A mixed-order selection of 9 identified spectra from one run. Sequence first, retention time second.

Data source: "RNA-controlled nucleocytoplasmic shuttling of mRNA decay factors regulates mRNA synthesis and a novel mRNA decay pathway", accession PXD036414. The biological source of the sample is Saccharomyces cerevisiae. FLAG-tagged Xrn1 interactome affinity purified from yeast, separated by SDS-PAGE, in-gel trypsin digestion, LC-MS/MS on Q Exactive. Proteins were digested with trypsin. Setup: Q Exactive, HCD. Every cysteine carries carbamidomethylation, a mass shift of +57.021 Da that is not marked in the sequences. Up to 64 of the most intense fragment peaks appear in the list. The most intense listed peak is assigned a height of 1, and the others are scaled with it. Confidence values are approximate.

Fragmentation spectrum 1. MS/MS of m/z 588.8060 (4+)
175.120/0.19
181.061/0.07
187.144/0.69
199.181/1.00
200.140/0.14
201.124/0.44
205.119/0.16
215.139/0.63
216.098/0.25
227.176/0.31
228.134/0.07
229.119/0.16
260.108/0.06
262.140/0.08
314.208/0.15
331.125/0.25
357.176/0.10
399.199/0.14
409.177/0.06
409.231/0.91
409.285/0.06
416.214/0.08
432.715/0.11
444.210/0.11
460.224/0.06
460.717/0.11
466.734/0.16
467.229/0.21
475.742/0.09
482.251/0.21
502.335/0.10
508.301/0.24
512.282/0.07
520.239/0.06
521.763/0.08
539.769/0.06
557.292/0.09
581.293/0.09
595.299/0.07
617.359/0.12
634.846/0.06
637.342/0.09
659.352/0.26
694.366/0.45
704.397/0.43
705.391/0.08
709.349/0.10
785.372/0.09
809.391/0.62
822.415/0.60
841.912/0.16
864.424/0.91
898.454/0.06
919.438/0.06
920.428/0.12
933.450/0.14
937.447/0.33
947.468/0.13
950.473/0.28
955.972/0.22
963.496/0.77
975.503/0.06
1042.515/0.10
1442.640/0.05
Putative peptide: LISQDILKENNFQDGEVPHR (almost certain)
Fragment annotation: y1 at 175.120 | a2 at 199.181 | internal-IS at 201.124 | y3++ at 205.119 | internal-SQ at 216.098 | b2 at 227.176 | internal-DI at 229.119 | b3 at 314.208 | internal-SQD at 331.125 | internal-QDI at 357.176 | y3 at 409.231 | internal-ISQD at 444.210 | y8-H2O++ at 460.224 | y8-NH3++ at 460.717 | y4 at 508.301 | b9-NH3++ at 512.282 | b5 at 557.292 | b11++ at 634.846 | y5 at 637.342 | y6 at 694.366 | y18+++ at 709.349 | y13++ at 785.372 | y7 at 809.391 | y14++ at 841.912 | y15++ at 898.454 | y8-H2O at 919.438 | y8-NH3 at 920.428 | y8 at 937.447 | y16-NH3++ at 947.468 | y16++ at 955.972 | b17-H2O++ at 963.496
RT (min): 83.7

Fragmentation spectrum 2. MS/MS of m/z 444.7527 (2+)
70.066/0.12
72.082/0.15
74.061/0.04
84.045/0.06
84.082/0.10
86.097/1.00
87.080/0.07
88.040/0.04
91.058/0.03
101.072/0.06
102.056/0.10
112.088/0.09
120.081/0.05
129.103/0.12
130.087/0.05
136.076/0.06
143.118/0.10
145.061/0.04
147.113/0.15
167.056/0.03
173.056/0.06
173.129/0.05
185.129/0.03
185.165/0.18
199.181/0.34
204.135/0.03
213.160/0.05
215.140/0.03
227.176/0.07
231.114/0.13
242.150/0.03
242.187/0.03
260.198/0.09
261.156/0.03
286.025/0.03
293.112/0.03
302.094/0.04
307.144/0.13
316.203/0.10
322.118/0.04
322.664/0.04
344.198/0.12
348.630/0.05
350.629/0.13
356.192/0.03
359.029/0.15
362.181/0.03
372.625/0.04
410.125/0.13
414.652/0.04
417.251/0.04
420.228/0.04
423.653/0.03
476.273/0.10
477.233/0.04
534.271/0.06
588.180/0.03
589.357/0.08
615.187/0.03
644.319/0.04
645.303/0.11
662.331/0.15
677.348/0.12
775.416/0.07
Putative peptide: LLQNICK (almost certain)
Fragment annotation: immonium Q-NH3 at 84.045 | immonium K-NH3 at 84.082 | immonium L/I at 86.097 | immonium Q at 101.072 | y1-H2O at 129.103 | y1-NH3 at 130.087 | y1 at 147.113 | a2 at 199.181 | b2 at 227.176 | y2 at 307.144 | internal-LQN at 356.192 | y3 at 420.228 | y4 at 534.271 | y5-NH3 at 645.303 | y5 at 662.331 | y6 at 775.416
RT (min): 64.6

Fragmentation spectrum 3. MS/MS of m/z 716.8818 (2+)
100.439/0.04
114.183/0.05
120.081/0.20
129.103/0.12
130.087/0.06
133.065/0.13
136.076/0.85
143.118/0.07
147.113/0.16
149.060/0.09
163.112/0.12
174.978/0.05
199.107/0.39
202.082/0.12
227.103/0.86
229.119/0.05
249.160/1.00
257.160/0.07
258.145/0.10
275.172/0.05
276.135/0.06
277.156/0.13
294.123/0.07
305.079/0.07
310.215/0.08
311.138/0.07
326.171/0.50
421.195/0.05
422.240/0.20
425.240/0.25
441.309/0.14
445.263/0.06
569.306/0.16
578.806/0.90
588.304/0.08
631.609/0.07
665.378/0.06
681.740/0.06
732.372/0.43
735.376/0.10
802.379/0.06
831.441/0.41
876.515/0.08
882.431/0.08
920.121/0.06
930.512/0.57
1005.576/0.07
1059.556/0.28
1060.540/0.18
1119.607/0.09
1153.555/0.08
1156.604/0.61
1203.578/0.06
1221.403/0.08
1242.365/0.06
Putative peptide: YIPEVVYFFQK (almost certain)
Fragment annotation: immonium F at 120.081 | y1-H2O at 129.103 | y1-NH3 at 130.087 | immonium Y at 136.076 | y1 at 147.113 | internal-PE-CO at 199.107 | internal-PE at 227.103 | internal-EV at 229.119 | a2 at 249.160 | y2-H2O at 257.160 | y2-NH3 at 258.145 | y2 at 275.172 | internal-FQ at 276.135 | b2 at 277.156 | internal-YF at 311.138 | internal-PEV at 326.171 | y3 at 422.240 | internal-PEVV at 425.240 | y4 at 569.306 | y9++ at 578.806 | internal-PEVVY at 588.304 | y5 at 732.372 | internal-PEVVYF at 735.376 | y6 at 831.441 | y7 at 930.512 | y8 at 1059.556 | y9 at 1156.604
RT (min): 107.2

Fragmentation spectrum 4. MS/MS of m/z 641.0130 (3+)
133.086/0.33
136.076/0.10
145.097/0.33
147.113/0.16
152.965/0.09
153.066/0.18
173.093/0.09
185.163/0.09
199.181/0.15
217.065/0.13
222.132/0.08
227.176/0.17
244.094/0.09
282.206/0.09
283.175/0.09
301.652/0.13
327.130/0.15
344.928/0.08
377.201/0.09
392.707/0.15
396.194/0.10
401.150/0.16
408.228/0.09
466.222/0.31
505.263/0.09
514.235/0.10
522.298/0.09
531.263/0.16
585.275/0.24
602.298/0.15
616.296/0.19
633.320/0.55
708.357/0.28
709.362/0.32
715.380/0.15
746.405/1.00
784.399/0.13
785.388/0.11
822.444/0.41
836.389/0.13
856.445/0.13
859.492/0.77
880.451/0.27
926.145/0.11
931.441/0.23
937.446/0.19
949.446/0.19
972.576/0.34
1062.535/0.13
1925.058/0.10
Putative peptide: QAAM(ox)IALSM(ox)ILIQQTEK (almost certain)
Fragment annotation: y1 at 147.113 | internal-IL-CO at 199.181 | internal-IL at 227.176 | y3 at 377.201 | b4-NH3 at 401.150 | y4 at 505.263 | b5-NH3 at 514.235 | b5 at 531.263 | b6-NH3 at 585.275 | b6 at 602.298 | y5-NH3 at 616.296 | y5 at 633.320 | b7 at 715.380 | y6 at 746.405 | b8-H2O at 784.399 | b8-NH3 at 785.388 | y7 at 859.492 | b9-H2O at 931.441 | b9 at 949.446 | y8 at 972.576 | b10 at 1062.535
RT (min): 102.3

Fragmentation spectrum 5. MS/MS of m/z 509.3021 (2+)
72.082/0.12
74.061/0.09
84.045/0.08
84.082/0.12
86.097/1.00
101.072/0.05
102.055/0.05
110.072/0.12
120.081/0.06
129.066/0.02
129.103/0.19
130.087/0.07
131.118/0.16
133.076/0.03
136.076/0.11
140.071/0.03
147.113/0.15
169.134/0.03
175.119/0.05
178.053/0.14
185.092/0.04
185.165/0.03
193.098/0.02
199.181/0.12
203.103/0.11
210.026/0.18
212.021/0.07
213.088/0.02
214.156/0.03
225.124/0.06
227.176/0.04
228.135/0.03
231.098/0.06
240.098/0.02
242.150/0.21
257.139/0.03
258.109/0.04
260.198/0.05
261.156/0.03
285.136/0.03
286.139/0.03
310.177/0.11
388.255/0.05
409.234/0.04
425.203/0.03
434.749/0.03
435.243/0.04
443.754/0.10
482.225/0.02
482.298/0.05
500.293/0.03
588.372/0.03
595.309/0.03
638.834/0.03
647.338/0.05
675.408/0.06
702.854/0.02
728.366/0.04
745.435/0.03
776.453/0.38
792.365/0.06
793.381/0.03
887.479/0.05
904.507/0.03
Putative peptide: IQTSSIQLK (almost certain)
Fragment annotation: immonium T at 74.061 | immonium Q-NH3 at 84.045 | immonium K-NH3 at 84.082 | immonium L/I at 86.097 | immonium Q at 101.072 | y1-H2O at 129.103 | y1-NH3 at 130.087 | y1 at 147.113 | a2 at 214.156 | b2-NH3 at 225.124 | b2 at 242.150 | y2 at 260.198 | y3 at 388.255 | y8-H2O++ at 443.754 | prec-H2O++ at 500.293 | y5 at 588.372 | y6 at 675.408 | y7 at 776.453 | y8-NH3 at 887.479 | y8 at 904.507
RT (min): 68.3

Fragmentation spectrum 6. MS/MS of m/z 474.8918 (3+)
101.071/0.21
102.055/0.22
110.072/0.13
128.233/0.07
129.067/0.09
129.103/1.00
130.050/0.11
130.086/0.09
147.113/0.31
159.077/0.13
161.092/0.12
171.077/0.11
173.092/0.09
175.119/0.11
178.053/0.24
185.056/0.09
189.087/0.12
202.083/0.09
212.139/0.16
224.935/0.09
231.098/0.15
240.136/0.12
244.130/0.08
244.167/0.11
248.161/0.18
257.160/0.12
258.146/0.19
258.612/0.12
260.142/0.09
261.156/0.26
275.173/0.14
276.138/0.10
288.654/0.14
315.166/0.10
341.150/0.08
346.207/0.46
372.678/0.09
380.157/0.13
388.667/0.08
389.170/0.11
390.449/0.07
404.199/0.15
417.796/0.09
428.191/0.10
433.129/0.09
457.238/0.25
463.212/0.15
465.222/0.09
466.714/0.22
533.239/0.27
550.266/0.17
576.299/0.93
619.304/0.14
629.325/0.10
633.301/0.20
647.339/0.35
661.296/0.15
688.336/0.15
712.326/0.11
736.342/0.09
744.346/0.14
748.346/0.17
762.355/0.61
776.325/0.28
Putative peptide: KM(ox)QEQDATEAQK (almost certain)
Fragment annotation: immonium Q at 101.071 | immonium E at 102.055 | y1-H2O at 129.103 | y1-NH3 at 130.086 | y1 at 147.113 | internal-AT at 173.092 | b2-CH4SO at 212.139 | internal-TE at 231.098 | y2-H2O at 257.160 | y2-NH3 at 258.146 | b4-NH3++ at 258.612 | y2 at 275.173 | b2 at 276.138 | y5++ at 288.654 | y6-H2O++ at 315.166 | y3 at 346.207 | y7-H2O++ at 372.678 | b6-NH3++ at 380.157 | b6++ at 388.667 | b3 at 404.199 | y4-H2O at 457.238 | b4 at 533.239 | y5 at 576.299 | y6-H2O at 629.325 | a5 at 633.301 | y6 at 647.339 | b5 at 661.296 | b6-CH4SO at 712.326 | y7-H2O at 744.346 | y7 at 762.355 | b6 at 776.325
RT (min): 43.8

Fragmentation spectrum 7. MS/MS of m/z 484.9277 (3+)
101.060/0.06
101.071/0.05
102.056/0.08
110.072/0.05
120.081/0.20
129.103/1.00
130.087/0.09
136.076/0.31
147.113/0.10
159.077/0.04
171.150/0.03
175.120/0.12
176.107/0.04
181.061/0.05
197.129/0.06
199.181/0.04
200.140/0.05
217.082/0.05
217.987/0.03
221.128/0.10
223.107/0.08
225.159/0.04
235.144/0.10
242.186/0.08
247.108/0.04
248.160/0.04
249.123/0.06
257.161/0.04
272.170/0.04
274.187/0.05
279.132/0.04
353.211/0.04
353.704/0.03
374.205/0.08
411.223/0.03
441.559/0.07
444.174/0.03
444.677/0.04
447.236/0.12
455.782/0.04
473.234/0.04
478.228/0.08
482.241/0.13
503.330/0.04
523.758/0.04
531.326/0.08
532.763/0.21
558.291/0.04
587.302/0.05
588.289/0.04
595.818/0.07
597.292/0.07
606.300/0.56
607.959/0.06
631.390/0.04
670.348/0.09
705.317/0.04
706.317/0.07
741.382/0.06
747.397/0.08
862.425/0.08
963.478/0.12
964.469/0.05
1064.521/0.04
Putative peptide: LKFTTDSEEKVR (almost certain)
Fragment annotation: immonium E at 102.056 | immonium F at 120.081 | y1 at 175.120 | b2-NH3 at 225.159 | b2 at 242.186 | y2-NH3 at 257.161 | y2 at 274.187 | y6++ at 374.205 | y11+++ at 447.236 | y8-H2O++ at 473.234 | y8++ at 482.241 | y9-H2O++ at 523.758 | y4 at 531.326 | y9++ at 532.763 | y10-H2O++ at 597.292 | y10++ at 606.300 | y11++ at 670.348 | y6 at 747.397 | y7 at 862.425 | y8 at 963.478 | y9 at 1064.521
RT (min): 62.0

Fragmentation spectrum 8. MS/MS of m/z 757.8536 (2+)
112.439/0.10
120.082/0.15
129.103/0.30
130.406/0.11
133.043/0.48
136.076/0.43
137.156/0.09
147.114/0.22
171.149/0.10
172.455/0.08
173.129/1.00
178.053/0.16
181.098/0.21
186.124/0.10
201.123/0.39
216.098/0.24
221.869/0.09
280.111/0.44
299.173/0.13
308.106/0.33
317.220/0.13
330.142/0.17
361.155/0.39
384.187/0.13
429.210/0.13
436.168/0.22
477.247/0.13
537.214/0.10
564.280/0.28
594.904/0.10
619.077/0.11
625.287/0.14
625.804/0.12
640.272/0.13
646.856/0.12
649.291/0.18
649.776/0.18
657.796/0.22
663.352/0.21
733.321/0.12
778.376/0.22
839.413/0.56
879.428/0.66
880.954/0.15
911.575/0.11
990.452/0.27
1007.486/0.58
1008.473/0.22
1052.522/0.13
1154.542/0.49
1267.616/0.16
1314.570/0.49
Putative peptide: TVCFQTDVSCGIK (almost certain)
Fragment annotation: immonium F at 120.082 | y1-H2O at 129.103 | immonium C(cam) at 133.043 | y1 at 147.114 | a2 at 173.129 | b2 at 201.123 | internal-CF-CO at 280.111 | internal-CF at 308.106 | y3 at 317.220 | b3 at 361.155 | internal-CFQ at 436.168 | y4 at 477.247 | internal-CFQT at 537.214 | y5 at 564.280 | y11-NH3++ at 649.291 | y11++ at 657.796 | y6 at 663.352 | y7 at 778.376 | y8 at 879.428 | y9-NH3 at 990.452 | y9 at 1007.486 | y10 at 1154.542 | y11 at 1314.570
RT (min): 79.2

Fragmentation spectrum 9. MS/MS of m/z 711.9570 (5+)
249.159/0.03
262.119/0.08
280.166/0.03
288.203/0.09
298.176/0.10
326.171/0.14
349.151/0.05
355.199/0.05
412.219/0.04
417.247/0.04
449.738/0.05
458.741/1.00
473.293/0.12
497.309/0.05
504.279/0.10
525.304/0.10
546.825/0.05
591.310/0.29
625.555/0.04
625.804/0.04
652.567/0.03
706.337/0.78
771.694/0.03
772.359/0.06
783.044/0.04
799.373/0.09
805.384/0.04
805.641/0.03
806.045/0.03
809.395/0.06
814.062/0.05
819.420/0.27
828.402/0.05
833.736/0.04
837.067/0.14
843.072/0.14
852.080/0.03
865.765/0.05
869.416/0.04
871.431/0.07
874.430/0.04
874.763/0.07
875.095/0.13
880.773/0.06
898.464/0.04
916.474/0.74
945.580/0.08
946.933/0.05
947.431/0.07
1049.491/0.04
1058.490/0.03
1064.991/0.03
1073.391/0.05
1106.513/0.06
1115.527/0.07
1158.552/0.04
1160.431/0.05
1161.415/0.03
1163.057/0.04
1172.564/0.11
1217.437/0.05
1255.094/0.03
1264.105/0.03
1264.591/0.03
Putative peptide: SPLGGIFSDIEHNHCVEKEYITIPLDSSEIR (almost certain)
Fragment annotation: b3-H2O at 280.166 | y2 at 288.203 | b3 at 298.176 | internal-PLD at 326.171 | b4 at 355.199 | b5 at 412.219 | y3 at 417.247 | y8-H2O++ at 449.738 | y8++ at 458.741 | a6 at 497.309 | y4 at 504.279 | b6 at 525.304 | y5 at 591.310 | y6 at 706.337 | b20+++ at 771.694 | b21+++ at 809.395 | y20+++ at 814.062 | y7 at 819.420 | b22+++ at 843.072 | b9 at 874.430 | b23+++ at 880.773 | y8-H2O at 898.464 | y8 at 916.474 | b17++ at 946.933 | b17++ iso1 at 947.431 | b22-H2O++ at 1255.094 | b22++ at 1264.105
RT (min): 105.0